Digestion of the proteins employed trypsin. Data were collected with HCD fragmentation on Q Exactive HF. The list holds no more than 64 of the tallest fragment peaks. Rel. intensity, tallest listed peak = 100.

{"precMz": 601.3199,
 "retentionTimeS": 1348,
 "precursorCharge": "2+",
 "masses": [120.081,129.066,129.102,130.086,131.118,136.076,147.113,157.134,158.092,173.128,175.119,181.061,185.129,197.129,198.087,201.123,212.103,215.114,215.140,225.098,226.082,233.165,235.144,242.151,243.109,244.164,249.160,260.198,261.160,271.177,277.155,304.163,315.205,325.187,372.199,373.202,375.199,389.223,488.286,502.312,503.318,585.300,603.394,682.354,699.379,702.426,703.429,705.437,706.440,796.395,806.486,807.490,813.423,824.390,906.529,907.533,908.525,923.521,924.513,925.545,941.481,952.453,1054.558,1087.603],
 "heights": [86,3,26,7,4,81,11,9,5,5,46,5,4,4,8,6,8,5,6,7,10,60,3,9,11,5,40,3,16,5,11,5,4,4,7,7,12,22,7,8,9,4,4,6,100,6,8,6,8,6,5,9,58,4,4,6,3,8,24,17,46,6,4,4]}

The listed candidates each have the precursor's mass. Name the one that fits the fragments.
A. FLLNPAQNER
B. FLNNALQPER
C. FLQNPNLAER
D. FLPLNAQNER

C, sequence FLQNPNLAER. b and y ion matches: 6 for A, 6 for B, 10 for C and 5 for D.

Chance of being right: 0.99
Fragment ions:
* 120.081 = immonium F
* 157.134 = int(LA-CO)
* 158.092 = y1-NH3
* 175.119 = y1
* 185.129 = int(LA)
* 212.103 = int(NP)
* 215.114 = int(QN-CO)
* 233.165 = a2
* 242.151 = int(LQ)
* 243.109 = int(QN)
* 261.160 = b2
* 304.163 = y2
* 325.187 = int(PNL)
* 375.199 = y3
* 389.223 = b3
* 488.286 = y4
* 585.300 = y5-NH3
* 682.354 = y6-NH3
* 699.379 = y6
* 796.395 = y7-NH3
* 813.423 = y7
* 941.481 = y8
* 1054.558 = y9